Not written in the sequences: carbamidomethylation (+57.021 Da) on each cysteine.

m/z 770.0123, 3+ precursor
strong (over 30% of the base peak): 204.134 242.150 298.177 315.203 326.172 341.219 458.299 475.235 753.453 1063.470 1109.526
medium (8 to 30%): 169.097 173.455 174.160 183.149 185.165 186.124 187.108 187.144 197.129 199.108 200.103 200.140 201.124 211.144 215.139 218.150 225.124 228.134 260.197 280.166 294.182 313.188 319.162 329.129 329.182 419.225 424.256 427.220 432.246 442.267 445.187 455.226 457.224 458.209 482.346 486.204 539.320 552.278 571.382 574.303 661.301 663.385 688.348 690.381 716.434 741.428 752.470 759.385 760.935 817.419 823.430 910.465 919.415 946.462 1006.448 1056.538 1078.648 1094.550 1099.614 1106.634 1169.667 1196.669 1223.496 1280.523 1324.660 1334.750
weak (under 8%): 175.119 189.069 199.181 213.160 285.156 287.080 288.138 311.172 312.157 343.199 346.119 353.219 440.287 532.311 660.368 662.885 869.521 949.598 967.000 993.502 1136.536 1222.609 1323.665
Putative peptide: IQVTPLDCTGCGSCANVCPAK [high, 99%]
Modifications: only the fixed ones
Calculated mass: 2307.0116 Da
Backbone bonds with an ion: 15 of 20
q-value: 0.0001
Species: Fusobacterium nucleatum
Neutral mass: 2307.015 Da
Residues the ladder does not order: I1-Q2, L6-T9, A20-K21
Fragment matches:
m/z 200.140: y2-H2O
m/z 201.124: y2-NH3
m/z 218.150: y2
m/z 225.124: b2-NH3
m/z 242.150: b2
m/z 285.156: internal ANV
m/z 298.177: y3-NH3
m/z 311.172: internal QVT-H2O
m/z 315.203: y3
m/z 326.172: internal PLD
m/z 329.129: internal CPA
m/z 329.182: internal QVT
m/z 341.219: b3
m/z 346.119: internal CAN
m/z 424.256: b4-H2O
m/z 427.220: internal TPLD
m/z 442.267: b4
m/z 445.187: internal CANV
m/z 457.224: y4-H2O
m/z 458.209: y4-NH3
m/z 475.235: y4
m/z 486.204: internal PLDC
m/z 539.320: b5
m/z 574.303: y5
m/z 688.348: y6
m/z 759.385: y7
m/z 919.415: y8
m/z 1006.448: y9
m/z 1063.470: y10
m/z 1223.496: y11
m/z 1280.523: y12

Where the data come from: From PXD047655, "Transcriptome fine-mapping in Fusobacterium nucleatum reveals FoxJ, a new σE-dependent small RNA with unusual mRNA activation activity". Sample from Fusobacterium nucleatum subsp. nucleatum ATCC 23726. Conditions of this sample: strain: ATCC 23726; material: cells; genome: NZ_CP028109.1. The protease here was trypsin. Precursors were fragmented using HCD; instrument: Orbitrap Fusion.